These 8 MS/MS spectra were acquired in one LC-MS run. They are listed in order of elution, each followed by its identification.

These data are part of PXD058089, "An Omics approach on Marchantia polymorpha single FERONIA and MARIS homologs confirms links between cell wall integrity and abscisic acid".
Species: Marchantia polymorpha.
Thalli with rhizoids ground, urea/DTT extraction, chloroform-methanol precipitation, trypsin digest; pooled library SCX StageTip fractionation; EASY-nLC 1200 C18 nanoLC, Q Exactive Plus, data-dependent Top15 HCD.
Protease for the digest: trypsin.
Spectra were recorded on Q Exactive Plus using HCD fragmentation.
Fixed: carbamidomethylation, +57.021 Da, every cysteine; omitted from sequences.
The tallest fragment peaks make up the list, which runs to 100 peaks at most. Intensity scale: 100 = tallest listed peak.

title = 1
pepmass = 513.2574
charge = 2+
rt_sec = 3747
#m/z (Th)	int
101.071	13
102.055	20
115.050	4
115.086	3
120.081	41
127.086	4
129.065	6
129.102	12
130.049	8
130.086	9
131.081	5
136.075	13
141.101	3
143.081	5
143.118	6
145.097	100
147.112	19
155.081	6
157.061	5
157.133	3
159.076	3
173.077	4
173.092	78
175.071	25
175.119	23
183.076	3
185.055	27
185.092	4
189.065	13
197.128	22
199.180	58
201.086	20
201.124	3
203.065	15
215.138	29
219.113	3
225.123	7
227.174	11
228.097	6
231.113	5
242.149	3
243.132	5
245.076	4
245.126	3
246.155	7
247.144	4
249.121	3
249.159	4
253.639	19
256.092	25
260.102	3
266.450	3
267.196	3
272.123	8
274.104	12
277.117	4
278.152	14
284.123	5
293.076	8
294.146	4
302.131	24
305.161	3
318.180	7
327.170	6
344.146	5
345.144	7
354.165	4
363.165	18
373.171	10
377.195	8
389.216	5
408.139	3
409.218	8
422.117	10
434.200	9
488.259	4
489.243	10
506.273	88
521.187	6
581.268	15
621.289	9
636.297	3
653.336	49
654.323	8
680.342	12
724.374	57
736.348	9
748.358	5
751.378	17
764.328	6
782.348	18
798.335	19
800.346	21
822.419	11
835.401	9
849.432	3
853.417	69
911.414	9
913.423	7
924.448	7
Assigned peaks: 175.12 is y1 +R | 409.22 is y3 +SF | 506.27 is y4 +P | 253.64 is y4++ | 653.34 is y5 +F | 327.17 is y5++ | 724.37 is y6 +A | 853.42 is y7 +E | 924.45 is y8 +A | 173.09 is b2 +TA | 302.13 is b3 +E | 373.17 is b4 +A | 305.16 is y2-NH3 | 488.26 is y4-H2O | 489.24 is y4-NH3 | 245.13 is y4-NH3++ | 835.40 is y7-H2O | 155.08 is b2-H2O | 284.12 is b3-H2O | 145.10 is a2 | 183.08 is internal-AE-H2O | 185.09 is internal-PS | 201.09 is internal-AE | 219.11 is internal-AF | 272.12 is internal-AEA | 102.06 is imm. E | 120.08 is imm. F
Ranked matches: {"TAEAFPSFR": "99%"}
PTMs: none | Calculated mass: 1024.4978 Da | Share of listed intensity explained: 49% | From protein: GPI inositol-deacylase (AXG93_1478s1020, A0A176VKY3)

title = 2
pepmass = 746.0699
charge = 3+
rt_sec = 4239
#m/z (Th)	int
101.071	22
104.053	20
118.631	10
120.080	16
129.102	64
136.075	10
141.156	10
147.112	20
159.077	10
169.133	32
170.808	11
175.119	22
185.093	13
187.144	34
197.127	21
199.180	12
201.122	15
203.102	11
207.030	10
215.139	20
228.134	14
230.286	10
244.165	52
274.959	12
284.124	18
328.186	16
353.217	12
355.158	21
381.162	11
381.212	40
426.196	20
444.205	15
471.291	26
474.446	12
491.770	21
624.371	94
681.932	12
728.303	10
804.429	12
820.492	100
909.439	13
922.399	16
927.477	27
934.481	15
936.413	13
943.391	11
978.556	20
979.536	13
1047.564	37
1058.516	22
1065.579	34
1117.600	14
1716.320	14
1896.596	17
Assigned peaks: 147.11 is y1 +K | 244.17 is y2 +P | 624.37 is y6 | 820.49 is y8 +PV | 978.56 is y10 +GT | 1065.58 is y11 +S | 215.14 is b2 +TL | 471.29 is b4 +KQ | 927.48 is b10 | 1058.52 is b11 +M | 129.10 is y1-H2O | 353.22 is y7-H2O++ | 1047.56 is y11-H2O | 197.13 is b2-H2O | 187.14 is a2 | 159.08 is internal-AS | 185.09 is internal-PS | 201.12 is internal-LS | 381.21 is internal-PVPS | 101.07 is imm. Q | 104.05 is imm. M
Ranked matches: {"TLKQPASGSGMLSGTPVPSPVPK": "90%"}
PTMs: none | Calculated mass: 2235.1933 Da | Share of listed intensity explained: 60% | From protein: NECAP PHear domain-containing protein (AXG93_4225s1270, A0A176WTF1)

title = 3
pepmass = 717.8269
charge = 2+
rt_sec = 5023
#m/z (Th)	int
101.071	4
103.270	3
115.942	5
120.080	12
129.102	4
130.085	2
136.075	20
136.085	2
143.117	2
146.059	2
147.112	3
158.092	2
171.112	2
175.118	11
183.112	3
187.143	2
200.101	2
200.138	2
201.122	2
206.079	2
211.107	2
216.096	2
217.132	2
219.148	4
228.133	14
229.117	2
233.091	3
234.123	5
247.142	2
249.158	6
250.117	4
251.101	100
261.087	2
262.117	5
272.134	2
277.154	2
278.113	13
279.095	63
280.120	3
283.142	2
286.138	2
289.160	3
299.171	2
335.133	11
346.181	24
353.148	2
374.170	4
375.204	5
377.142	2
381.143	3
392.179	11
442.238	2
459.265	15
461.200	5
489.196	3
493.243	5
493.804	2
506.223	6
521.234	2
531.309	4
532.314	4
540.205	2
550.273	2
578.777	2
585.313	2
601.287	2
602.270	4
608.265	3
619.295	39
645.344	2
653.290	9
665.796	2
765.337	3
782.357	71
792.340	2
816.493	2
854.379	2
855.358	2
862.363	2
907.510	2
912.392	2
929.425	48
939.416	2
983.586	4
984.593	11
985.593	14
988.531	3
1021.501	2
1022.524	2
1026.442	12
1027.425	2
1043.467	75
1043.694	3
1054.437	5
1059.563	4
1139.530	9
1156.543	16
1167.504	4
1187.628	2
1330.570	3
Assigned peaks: 175.12 is y1 +R | 289.16 is y2 +N | 346.18 is y3 +G | 459.27 is y4 +L | 619.30 is y5 +C | 782.36 is y6 +Y | 929.43 is y7 +F | 1043.47 is y8 +N | 1156.54 is y9 +L | 578.78 is y9++ | 279.10 is b2 +DY | 392.18 is b3 +L | 506.22 is b4 +N | 653.29 is b5 +F | 158.09 is y1-NH3 | 272.13 is y2-NH3 | 442.24 is y4-NH3 | 602.27 is y5-NH3 | 765.34 is y6-NH3 | 912.39 is y7-NH3 | 1026.44 is y8-NH3 | 1139.53 is y9-NH3 | 261.09 is b2-H2O | 374.17 is b3-H2O | 489.20 is b4-NH3 | 251.10 is a2 | 143.12 is internal-LG-CO | 171.11 is internal-LG | 200.14 is internal-LN-CO | 228.13 is internal-LN | 234.12 is internal-NF-CO | 249.16 is internal-YL-CO | 262.12 is internal-NF | 277.15 is internal-YL | 375.20 is internal-LNF | 120.08 is imm. F | 136.08 is imm. Y
Ranked matches: {"DYLNFYCLGNR": "99%"}
PTMs: only the fixed ones | Calculated mass: 1433.6398 Da | Share of listed intensity explained: 75%

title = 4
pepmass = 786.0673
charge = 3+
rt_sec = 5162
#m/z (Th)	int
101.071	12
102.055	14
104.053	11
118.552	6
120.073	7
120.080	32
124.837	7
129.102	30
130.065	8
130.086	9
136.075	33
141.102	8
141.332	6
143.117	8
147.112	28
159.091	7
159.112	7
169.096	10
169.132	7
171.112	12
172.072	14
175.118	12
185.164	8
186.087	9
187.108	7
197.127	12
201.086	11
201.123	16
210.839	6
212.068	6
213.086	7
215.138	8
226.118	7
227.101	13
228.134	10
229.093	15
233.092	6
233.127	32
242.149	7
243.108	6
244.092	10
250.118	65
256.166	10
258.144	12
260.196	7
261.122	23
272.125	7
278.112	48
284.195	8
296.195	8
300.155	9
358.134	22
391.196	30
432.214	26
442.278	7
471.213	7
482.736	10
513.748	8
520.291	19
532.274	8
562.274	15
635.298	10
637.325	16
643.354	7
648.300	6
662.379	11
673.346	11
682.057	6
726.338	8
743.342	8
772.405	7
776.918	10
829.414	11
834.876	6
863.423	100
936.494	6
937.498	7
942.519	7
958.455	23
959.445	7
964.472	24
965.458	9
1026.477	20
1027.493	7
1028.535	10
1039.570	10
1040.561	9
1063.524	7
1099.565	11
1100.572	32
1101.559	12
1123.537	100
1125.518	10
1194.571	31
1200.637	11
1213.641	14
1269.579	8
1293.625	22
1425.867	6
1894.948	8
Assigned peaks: 147.11 is y1 +K | 637.33 is y6 | 863.42 is y8 +PE | 432.21 is y8++ | 1026.48 is y9 +Y | 513.75 is y9++ | 1123.54 is y10 +P | 562.27 is y10++ | 1194.57 is y11 +A | 1293.63 is y12 +V | 278.11 is b2 +NY | 391.20 is b3 +I | 964.47 is b9 | 1063.52 is b10 +V | 129.10 is y1-H2O | 130.09 is y1-NH3 | 648.30 is b6-H2O | 250.12 is a2 | 141.10 is internal-AP-CO | 143.12 is internal-VA-CO | 169.10 is internal-AP | 171.11 is internal-VA | 186.09 is internal-QG | 197.13 is internal-TL-H2O | 201.12 is internal-IS | 215.14 is internal-TL | 227.10 is internal-PE | 233.13 is internal-PY-CO | 242.15 is internal-LQ | 256.17 is internal-GVV | 261.12 is internal-PY | 101.07 is imm. Q | 102.06 is imm. E | 120.08 is imm. F | 136.08 is imm. Y
Ranked matches: {"NYISSTLQGVVAPYPEGQASFK": "90%"}
PTMs: none | Calculated mass: 2355.1747 Da | Share of listed intensity explained: 58%

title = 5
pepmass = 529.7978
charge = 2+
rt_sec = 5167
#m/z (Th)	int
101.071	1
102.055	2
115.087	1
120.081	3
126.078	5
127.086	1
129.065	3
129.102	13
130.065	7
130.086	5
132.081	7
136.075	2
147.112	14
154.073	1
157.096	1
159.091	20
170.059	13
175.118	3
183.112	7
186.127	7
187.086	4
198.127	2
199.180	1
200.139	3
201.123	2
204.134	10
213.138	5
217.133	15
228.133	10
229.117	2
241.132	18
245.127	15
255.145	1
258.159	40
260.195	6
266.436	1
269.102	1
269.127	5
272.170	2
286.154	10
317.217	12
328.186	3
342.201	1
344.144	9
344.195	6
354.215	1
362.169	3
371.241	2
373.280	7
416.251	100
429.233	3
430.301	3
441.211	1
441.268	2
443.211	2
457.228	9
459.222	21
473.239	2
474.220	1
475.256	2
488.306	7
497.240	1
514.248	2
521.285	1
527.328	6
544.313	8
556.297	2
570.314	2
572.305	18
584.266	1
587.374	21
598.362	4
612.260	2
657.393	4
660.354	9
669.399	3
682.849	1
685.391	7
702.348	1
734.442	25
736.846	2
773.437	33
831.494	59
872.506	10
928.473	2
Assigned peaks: 147.11 is y1 +K | 204.13 is y2 +G | 317.22 is y3 +I | 430.30 is y4 +I | 660.35 is y6 +DD | 773.44 is y7 +I | 872.51 is y8 +V | 286.15 is b2 +WV | 129.10 is y1-H2O | 130.09 is y1-NH3 | 258.16 is a2 | 371.24 is a3 | 521.29 is p-NH3++ | 328.19 is internal-VID | 342.20 is internal-DII | 344.14 is internal-IDD | 443.21 is internal-VIDD | 457.23 is internal-IDDI | 159.09 is imm. W
Ranked matches: {"WVIDDIIGK": "99%"}
PTMs: none | Calculated mass: 1057.5808 Da | Share of listed intensity explained: 30% | From protein: Uncharacterized protein (AXG93_399s1250, A0A176WL04)
Probable second peptide in the scan: AGVPFVDILK, 2+, precursor 529.82. Ions: 129.07 is b2 | 228.13 is b3 | 260.20 is y2 | 373.28 is y3 | 488.31 is y4 | 587.37 is y5 | 734.44 is y6 | 831.49 is y7

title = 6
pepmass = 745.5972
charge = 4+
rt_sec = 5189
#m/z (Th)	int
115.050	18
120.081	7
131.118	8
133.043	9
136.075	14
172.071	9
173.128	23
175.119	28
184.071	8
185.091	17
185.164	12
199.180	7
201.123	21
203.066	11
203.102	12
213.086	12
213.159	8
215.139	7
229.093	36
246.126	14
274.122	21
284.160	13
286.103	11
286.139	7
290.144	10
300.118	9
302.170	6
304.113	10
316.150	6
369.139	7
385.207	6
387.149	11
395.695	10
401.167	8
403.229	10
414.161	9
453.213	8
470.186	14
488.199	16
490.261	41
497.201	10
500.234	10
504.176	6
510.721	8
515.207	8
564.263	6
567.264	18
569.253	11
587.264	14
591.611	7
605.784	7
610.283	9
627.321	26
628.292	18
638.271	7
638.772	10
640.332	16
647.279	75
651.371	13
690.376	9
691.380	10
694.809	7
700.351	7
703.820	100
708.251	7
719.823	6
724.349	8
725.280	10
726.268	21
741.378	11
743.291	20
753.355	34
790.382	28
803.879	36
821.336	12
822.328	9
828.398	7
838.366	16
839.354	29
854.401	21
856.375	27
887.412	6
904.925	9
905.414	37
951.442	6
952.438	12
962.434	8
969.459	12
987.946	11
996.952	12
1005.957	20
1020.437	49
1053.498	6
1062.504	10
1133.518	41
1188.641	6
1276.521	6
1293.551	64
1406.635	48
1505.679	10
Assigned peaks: 175.12 is y1 +R | 290.14 is y2 +D | 403.23 is y3 +L | 490.26 is y4 +S | 627.32 is y5 +H | 790.38 is y6 +Y | 395.70 is y6++ | 905.41 is y7 +D | 453.21 is y7++ | 1020.44 is y8 +D | 510.72 is y8++ | 1133.52 is y9 +L | 567.26 is y9++ | 1293.55 is y10 +C | 647.28 is y10++ | 1406.64 is y11 +I | 703.82 is y11++ | 753.36 is y12++ +V | 803.88 is y13++ +T | 854.40 is y14++ +T | 904.93 is y15++ +T | 962.43 is y16++ +D | 1005.96 is y17++ +S | 1062.50 is y18++ +I | 115.05 is b2 +GG | 229.09 is b3 +N | 743.29 is b8 | 856.38 is b9 +L | 969.46 is b10 +I | 1276.52 is y10-NH3 | 638.27 is y10-H2O++ | 638.77 is y10-NH3++ | 694.81 is y11-H2O++ | 996.95 is y17-H2O++ | 1053.50 is y18-H2O++ | 725.28 is b8-H2O | 726.27 is b8-NH3 | 838.37 is b9-H2O | 839.35 is b9-NH3 | 952.44 is b10-NH3 | 172.07 is internal-GN | 173.13 is internal-IS-CO | 185.09 is internal-PD-CO | 185.16 is internal-VI-CO | 201.12 is internal-IS | 203.07 is internal-DS | 203.10 is internal-TT | 213.09 is internal-PD | 213.16 is internal-VI | 215.14 is internal-TL | 246.13 is internal-IC-CO | 274.12 is internal-IC | 284.16 is internal-TTV-H2O | 286.10 is internal-SDT-H2O | 300.12 is internal-PDS | 302.17 is internal-TTV | 304.11 is internal-SDT | 316.15 is internal-ISD | 414.16 is internal-NPDS | 504.18 is internal-CLDD | 515.21 is internal-PDSNT | 628.29 is internal-PDSNTL | 133.04 is imm. C(cam) | 136.08 is imm. Y
Ranked matches: {"GGNPDSNTLISDTTTVICLDDYHSLDR": "99%"}
PTMs: only the fixed ones | Calculated mass: 2978.3564 Da | Share of listed intensity explained: 80% | From protein: Phosphoribulokinase (AXG93_4225s1160, A0A176WTE0)

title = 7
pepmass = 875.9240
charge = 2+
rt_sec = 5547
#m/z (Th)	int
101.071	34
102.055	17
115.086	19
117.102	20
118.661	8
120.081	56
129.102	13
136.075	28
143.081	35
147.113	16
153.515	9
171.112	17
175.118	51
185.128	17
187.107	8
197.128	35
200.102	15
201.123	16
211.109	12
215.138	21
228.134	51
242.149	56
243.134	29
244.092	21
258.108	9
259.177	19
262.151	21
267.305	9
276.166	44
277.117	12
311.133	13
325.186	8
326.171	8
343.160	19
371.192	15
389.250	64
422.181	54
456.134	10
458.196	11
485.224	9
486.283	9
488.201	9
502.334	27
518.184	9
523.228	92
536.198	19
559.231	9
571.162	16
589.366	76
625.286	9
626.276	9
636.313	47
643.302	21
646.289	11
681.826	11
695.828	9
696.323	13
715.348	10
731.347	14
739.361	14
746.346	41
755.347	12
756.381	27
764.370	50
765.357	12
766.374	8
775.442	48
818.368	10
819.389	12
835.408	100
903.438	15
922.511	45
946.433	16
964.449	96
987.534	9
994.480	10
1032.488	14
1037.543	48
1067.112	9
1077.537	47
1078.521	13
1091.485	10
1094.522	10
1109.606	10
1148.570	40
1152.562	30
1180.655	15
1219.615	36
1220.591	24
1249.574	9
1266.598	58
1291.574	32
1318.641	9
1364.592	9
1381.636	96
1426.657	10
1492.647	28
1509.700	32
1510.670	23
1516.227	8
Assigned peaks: 175.12 is y1 +R | 276.17 is y2 +T | 389.25 is y3 +L | 502.33 is y4 +L | 589.37 is y5 +S | 775.44 is y6 +W | 922.51 is y7 +F | 1037.54 is y8 +D | 1152.56 is y9 +D | 1266.60 is y10 +N | 1381.64 is y11 +D | 1509.70 is y12 +Q | 755.35 is y12++ | 143.08 is b2 +AA | 242.15 is b3 +V | 1249.57 is y10-NH3 | 746.35 is y12-H2O++ | 115.09 is a2 | 343.16 is internal-VQD | 101.07 is imm. Q | 120.08 is imm. F
Ranked matches: {"AAVQDNDDFWSLLTR": "99%"}
PTMs: none | Calculated mass: 1749.8322 Da | Share of listed intensity explained: 36% | From protein: CBS domain-containing protein (AXG93_2782s1040, A0A176WQX6)

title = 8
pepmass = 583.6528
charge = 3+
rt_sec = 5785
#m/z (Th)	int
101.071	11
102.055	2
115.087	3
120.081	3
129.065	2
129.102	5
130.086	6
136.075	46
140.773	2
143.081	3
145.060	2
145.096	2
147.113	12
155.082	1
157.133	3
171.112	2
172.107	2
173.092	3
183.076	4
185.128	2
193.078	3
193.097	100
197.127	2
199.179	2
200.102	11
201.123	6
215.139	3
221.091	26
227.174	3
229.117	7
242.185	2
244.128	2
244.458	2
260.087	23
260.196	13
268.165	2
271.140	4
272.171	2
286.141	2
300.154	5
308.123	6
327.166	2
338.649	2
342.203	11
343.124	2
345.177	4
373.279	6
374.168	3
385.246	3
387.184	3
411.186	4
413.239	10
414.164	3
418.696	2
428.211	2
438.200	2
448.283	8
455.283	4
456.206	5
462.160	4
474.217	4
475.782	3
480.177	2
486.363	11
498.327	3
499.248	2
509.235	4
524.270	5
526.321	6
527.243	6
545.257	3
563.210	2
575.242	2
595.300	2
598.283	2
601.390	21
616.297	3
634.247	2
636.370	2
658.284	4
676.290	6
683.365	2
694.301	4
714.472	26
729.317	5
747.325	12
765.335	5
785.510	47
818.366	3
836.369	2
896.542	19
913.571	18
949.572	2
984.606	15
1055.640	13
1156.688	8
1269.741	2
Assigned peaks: 147.11 is y1 +K | 260.20 is y2 +L | 373.28 is y3 +L | 486.36 is y4 +L | 601.39 is y5 +D | 714.47 is y6 +L | 785.51 is y7 +A | 913.57 is y8 +Q | 984.61 is y9 +A | 1055.64 is y10 +A | 1156.69 is y11 +T | 221.09 is b2 +GY | 308.12 is b3 +S | 694.30 is b7 | 765.34 is b8 +A | 836.37 is b9 +A | 129.10 is y1-H2O | 130.09 is y1-NH3 | 242.19 is y2-H2O | 896.54 is y8-NH3 | 448.28 is y8-H2O++ | 462.16 is b5-H2O | 575.24 is b6-H2O | 676.29 is b7-H2O | 747.33 is b8-H2O | 818.37 is b9-H2O | 193.10 is a2 | 115.09 is internal-AA-CO | 143.08 is internal-AA | 145.06 is internal-SG | 145.10 is internal-TA-CO | 155.08 is internal-TA-H2O | 157.13 is internal-AL-CO | 172.11 is internal-AQ-CO | 173.09 is internal-TA | 185.13 is internal-AL | 197.13 is internal-LT-H2O | 199.18 is internal-LL-CO | 200.10 is internal-AQ | 201.12 is internal-DL-CO | 215.14 is internal-LT | 227.17 is internal-LL | 229.12 is internal-DL | 244.13 is internal-TAA | 260.09 is internal-SGD | 271.14 is internal-AAQ | 286.14 is internal-GDL | 300.15 is internal-ALD | 342.20 is internal-LDL | 387.18 is internal-GDLT | 413.24 is internal-ALDL | 428.21 is internal-QALD | 455.28 is internal-LDLL | 101.07 is imm. Q | 136.08 is imm. Y
Ranked matches: {"GYSGDLTAAQALDLLLK": "99%"}
PTMs: none | Calculated mass: 1747.9356 Da | Share of listed intensity explained: 83%